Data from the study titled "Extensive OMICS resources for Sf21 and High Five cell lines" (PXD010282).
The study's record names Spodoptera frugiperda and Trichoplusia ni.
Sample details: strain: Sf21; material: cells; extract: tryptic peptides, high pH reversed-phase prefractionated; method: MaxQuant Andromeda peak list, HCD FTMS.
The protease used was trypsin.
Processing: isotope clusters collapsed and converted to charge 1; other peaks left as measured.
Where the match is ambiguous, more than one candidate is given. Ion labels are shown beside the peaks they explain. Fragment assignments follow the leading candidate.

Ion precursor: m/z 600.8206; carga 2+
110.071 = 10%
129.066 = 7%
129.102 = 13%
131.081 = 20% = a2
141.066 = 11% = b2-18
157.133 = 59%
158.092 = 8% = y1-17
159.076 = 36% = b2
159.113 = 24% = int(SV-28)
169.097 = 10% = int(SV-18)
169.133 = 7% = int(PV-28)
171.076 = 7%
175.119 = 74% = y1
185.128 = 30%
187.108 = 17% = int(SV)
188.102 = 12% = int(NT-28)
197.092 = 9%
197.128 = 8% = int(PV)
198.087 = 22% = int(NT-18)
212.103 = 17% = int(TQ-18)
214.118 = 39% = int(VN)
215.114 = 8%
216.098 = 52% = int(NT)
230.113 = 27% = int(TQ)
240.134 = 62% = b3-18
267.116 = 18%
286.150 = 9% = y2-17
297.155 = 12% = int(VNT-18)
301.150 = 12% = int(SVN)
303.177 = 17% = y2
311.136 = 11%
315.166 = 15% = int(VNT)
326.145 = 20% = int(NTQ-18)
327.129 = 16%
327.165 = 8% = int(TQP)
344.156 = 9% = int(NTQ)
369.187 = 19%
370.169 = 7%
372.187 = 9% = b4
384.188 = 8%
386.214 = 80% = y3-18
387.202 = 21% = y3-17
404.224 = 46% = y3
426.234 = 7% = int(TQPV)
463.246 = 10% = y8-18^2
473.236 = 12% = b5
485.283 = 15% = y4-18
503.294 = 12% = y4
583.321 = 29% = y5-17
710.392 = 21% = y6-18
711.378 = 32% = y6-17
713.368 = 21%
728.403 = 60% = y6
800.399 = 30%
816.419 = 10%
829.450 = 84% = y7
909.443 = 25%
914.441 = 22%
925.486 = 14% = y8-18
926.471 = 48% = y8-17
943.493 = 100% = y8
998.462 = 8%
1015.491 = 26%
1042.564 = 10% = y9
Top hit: ASVNTQPVTQR
Match probability: 99%
Precursor error: +0.7 ppm
Share of listed intensity explained: 76%
Species: Spodoptera frugiperda
Observed mass: 1199.627 Da
Order taken from the database: A1-S2, Q6-P7